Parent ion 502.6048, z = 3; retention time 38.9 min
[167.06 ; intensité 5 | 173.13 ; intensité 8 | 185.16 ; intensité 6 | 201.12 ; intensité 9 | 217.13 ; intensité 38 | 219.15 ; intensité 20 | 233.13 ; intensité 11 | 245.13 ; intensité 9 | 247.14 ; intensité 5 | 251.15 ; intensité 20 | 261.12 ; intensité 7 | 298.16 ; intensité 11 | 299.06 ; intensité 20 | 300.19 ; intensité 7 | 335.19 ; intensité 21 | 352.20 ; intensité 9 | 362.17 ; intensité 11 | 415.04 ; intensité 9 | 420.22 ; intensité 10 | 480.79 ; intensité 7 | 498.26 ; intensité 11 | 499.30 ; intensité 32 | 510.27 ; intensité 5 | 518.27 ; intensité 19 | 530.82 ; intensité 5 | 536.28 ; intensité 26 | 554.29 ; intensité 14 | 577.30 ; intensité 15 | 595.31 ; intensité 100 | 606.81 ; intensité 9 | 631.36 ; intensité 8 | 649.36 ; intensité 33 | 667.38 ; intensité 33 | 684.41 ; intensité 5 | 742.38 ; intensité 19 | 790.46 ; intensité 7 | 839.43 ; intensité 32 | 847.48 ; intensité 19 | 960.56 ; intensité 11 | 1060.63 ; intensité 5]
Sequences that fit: {"LHTTTLPFPYTSK": "99%"}
Modified residues: none
Molecular formula: C71H108N16O20
Mass error: -0.0 ppm
Explained intensity: 66%
Bond coverage: 8 of 12
Measured neutral mass: 1504.793 Da
Order not fixed by the main ion series: L1-H2, T11-K13
Fragment annotation:
217.13	int. PF-CO
233.13	int. PY-CO
245.13	int. PF
251.15	b2
261.12	int. PY
298.16	y5++
335.19	y3
352.20	b3
362.17	int. PYT
420.22	y7++
498.26	y4
536.28	b5-H2O
554.29	b5
577.30	y5-H2O
595.31	y5
649.36	b6-H2O
667.38	b6
742.38	y6
839.43	y7

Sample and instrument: Organism of origin: Arabidopsis thaliana. Digestion enzyme: trypsin.